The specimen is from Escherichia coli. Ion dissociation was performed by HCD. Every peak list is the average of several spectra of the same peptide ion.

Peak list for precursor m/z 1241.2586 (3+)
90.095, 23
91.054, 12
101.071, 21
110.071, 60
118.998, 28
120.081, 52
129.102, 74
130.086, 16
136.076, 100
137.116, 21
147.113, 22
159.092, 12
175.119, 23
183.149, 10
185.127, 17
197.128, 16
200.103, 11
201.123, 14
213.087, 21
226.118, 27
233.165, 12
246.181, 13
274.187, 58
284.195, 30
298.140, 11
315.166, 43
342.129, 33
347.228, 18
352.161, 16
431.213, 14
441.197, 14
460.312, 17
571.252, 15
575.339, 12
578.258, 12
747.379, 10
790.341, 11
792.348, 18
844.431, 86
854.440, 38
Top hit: KINTDCDKTDGFVITHGTDTMEETAYFLDLTVK (60%); alternatively anything else (40%)
Matched peaks: 147.11 y1 | 246.18 y2 | 347.23 y3 | 460.31 y4 | 575.34 y5 | 790.34 b7 | 129.10 y1-H2O | 130.09 y1-NH3 | 110.07 imm H | 120.08 imm F | 136.08 imm Y